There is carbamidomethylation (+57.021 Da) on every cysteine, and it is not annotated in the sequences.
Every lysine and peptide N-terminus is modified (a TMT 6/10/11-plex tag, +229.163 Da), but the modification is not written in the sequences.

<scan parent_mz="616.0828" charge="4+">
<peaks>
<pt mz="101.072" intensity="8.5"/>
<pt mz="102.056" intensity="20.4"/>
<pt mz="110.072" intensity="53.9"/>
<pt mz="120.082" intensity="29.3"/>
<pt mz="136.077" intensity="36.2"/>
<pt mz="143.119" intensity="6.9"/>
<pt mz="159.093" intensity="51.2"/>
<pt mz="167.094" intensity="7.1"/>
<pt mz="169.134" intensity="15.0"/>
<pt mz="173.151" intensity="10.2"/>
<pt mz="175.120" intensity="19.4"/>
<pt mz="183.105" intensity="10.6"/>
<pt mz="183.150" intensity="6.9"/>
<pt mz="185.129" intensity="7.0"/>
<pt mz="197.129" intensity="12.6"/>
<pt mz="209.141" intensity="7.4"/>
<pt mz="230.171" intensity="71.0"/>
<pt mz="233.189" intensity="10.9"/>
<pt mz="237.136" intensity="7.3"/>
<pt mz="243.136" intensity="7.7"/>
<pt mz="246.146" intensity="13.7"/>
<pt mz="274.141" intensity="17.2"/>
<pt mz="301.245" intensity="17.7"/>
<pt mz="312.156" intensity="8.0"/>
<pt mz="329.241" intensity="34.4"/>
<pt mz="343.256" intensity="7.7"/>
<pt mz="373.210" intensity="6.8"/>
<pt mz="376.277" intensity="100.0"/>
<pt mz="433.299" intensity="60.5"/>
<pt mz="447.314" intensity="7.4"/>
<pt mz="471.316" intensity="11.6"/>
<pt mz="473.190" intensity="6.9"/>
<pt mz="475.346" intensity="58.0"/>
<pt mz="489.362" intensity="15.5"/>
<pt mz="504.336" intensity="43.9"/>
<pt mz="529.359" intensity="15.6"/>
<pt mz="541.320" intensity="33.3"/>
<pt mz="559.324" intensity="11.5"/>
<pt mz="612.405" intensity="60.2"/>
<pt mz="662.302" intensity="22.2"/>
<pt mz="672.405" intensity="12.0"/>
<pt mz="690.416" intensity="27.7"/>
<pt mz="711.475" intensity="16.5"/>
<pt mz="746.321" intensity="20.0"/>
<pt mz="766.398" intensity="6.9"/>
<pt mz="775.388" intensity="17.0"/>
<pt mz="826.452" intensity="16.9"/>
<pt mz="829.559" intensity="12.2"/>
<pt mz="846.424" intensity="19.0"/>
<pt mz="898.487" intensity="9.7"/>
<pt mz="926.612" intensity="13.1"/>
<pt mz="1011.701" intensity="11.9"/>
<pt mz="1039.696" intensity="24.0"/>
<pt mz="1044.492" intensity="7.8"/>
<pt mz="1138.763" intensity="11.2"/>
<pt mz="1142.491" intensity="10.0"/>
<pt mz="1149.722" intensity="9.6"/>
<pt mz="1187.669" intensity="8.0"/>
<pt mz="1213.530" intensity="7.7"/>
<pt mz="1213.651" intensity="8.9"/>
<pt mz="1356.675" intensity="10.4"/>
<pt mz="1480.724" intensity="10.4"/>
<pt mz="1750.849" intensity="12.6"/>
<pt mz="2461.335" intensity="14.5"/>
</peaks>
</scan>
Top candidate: VPDIGDYDAVPVIEVHVK with a calcium ion in place of two protons (+37.947 Da); the site is not settled
Match confidence: 90%
Measured neutral mass: 2460.302 Da
Fragment annotation:
m/z 102.056: imm. E
m/z 110.072: imm. H
m/z 136.077: imm. Y
m/z 230.171: tag ion
m/z 301.245: a1+
m/z 329.241: b1+
m/z 376.277: y1+
m/z 475.346: y2+
m/z 541.320: b3+
m/z 612.405: y3+
m/z 711.475: y4+
m/z 826.452: b6+
m/z 1142.491: b8+
m/z 1149.722: y8+
m/z 1213.530: b9+
m/z 1750.849: b14+

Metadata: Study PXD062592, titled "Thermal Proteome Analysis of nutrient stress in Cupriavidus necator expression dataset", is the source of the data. The sample was sourced from Cupriavidus necator H16. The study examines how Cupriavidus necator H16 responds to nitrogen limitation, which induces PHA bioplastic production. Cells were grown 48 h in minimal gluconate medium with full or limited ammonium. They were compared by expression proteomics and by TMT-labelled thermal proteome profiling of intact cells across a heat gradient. Sample conditions: strain: H16; material: cells. Proteins were subjected to digestion with trypsin. For these measurements the instrument was Q Exactive. Fragments with a clear isotope pattern were recalculated as singly charged ions.